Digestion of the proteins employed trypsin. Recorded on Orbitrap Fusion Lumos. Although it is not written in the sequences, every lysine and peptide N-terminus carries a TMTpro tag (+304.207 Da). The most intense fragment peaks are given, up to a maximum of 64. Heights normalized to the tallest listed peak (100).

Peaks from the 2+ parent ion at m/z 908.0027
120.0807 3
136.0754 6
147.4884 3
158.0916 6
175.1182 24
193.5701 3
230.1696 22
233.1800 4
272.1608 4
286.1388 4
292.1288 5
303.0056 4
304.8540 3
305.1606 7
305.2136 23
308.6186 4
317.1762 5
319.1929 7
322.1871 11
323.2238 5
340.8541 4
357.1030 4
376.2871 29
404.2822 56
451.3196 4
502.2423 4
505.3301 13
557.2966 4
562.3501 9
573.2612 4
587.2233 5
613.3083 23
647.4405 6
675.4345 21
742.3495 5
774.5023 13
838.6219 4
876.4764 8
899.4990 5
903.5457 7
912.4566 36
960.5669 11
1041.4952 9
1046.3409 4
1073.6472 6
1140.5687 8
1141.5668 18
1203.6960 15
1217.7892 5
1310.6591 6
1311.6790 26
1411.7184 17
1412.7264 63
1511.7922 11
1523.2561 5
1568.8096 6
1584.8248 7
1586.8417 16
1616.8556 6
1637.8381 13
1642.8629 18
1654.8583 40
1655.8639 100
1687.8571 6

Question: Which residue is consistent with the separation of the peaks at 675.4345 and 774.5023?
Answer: A gap of 99.0678 fits valine (V), residue mass 99.0684.

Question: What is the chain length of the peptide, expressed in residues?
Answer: Peptide length = 13 residues.

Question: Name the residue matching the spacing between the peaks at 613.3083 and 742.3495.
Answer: Measured gap 129.0412 versus residue mass 129.0426: a match to glutamate (E).

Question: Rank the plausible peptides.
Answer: {"VTGLVEGLEYQFR": "near certain"}

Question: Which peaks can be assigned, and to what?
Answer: y(1) (175.1182), y(2) (322.1871), y(4) (613.3083), y(5) (742.3495), y(7) (912.4566), y(8) (1041.4952), y(9) (1140.5687), y(11) (1310.6591), y(12) (1411.7184), b(1) (404.2822), b(2) (505.3301), b(3) (562.3501), b(4) (675.4345), b(5) (774.5023), b(6) (903.5457), b(7) (960.5669), b(8) (1073.6472), y(1)-NH3 (158.0916), y(2)-NH3 (305.1606), a(1) (376.2871), a(4) (647.4405), int TGL (272.1608), int VEG (286.1388), F immonium (120.0807), Y immonium (136.0754), whole tag (305.2136)

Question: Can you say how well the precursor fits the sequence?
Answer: Referenced to the computed m/z of 908.0022, the error is +0.5 ppm.

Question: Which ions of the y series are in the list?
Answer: y1, y2, y4, y5, y7, y8, y9, y11 and y12.